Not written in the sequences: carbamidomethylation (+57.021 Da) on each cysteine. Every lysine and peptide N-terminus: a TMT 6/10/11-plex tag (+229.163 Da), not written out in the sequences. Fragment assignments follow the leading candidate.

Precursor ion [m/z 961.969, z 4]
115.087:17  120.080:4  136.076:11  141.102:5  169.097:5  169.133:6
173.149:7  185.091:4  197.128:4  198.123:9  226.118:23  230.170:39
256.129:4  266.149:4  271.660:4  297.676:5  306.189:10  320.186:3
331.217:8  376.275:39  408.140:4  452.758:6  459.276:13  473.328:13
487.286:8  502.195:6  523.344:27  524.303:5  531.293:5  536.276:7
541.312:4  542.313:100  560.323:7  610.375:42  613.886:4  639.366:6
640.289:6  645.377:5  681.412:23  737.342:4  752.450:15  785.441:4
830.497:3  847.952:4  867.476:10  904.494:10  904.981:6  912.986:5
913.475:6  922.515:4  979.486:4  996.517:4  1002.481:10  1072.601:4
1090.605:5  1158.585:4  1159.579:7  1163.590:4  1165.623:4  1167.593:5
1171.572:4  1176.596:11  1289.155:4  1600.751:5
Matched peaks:
- y1 +K, 376.275
- y2 +F, 523.344
- y3 +S, 610.375
- y4 +A, 681.412
- y5 +A, 752.450
- y6 +D, 867.476
- y7 +E, 996.517
- y8 +Y, 1159.579
- b1 +T, 331.217
- b2 +Q, 459.276
- b3 +T[Phospho], 640.289
- b4 +P, 737.342
- y7-NH3, 979.486
- y19-H3PO4 2+, 1167.593
- b3-H3PO4, 542.313
- b4-H3PO4, 639.366
- b7-H3PO4, 922.515
- b7-H2O, 1002.481
- b9-H3PO4, 1090.605
- int PA-CO, 141.102
- int PA, 169.097
- int PV-CO, 169.133
- int SP, 185.091
- int PV, 197.128
- int PQ-CO, 198.123
- int PQ, 226.118
- int SPA, 256.129
- int PAP, 266.149
- int YED, 408.140
- imm F, 120.080
- imm Y, 136.076
- cleaved tag, 230.170
Likeliest peptide: TQT[Phospho]PPVSPAPQPTEERLPSS[Phospho]PVYEDAASFK
Confidence: favoured
Competing matches: TQT[Phospho]PPVSPAPQPTEERLPS[Phospho]SPVYEDAASFK (outside chance); TQT[Phospho]PPVSPAPQPT[Phospho]EERLPSSPVYEDAASFK (outside chance)
These differ only in where the modification sits.
Source protein: Src substrate cortactin (CTTN, Q14247)
Residues: 399-428
Precursor neutral mass: 3843.847 Da

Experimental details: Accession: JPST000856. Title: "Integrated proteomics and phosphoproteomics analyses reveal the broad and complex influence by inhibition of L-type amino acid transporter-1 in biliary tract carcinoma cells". Sample from Homo sapiens. Conditions of this sample: strain: HuCCT1; material: biliary tract cancer cells; extract: IMAC phosphopeptide enrichment. The protein sample was treated with trypsin for digestion. Instrument of acquisition: Q Exactive.